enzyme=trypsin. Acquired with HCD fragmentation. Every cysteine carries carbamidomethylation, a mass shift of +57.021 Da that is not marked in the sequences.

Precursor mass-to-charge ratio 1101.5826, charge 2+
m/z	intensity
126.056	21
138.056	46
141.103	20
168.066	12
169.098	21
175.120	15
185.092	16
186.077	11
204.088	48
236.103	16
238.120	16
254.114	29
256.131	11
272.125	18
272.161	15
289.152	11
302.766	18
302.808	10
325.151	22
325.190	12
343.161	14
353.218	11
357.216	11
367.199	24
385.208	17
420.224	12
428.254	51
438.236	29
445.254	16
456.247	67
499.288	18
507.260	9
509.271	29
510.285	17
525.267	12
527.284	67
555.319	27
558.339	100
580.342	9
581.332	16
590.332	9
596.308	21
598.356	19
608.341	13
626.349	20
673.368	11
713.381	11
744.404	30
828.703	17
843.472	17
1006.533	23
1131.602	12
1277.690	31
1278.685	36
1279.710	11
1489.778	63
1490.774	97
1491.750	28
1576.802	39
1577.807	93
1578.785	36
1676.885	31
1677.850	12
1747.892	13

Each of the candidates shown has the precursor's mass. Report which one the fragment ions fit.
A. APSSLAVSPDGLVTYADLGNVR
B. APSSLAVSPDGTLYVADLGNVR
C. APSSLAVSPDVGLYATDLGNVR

Result: B, APSSLAVSPDGTLYVADLGNVR. b and y ions matched in the spectrum: 15 for A, 17 for B and 14 for C.

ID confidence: very strong, 99%
Labelled peaks: 558.339 y5 | 1490.774 y14 13C | 456.247 b5 | 527.284 b6 | 1489.778 y14 | 428.254 a5 | 1576.802 y15 | 1278.685 y12 13C | 1277.690 y12 | 744.404 y7 | 254.114 int PSS-H2O | 509.271 b6-H2O | 438.236 b5-H2O | 555.319 int PSSLAV | 1006.533 y9 | 325.151 b4-H2O | 169.098 b2 | 141.103 a2 | 626.349 b7 | 598.356 a7 | 272.125 int PSS | 499.288 a6 | 843.472 y8 | 385.208 int PSSL | 445.254 y4 | 185.092 int PS | 238.120 b3-H2O | 175.120 y1 | 272.161 int SLA | 343.161 b4 | 608.341 b7-H2O | 713.381 b8 | 673.368 y6 | 256.131 b3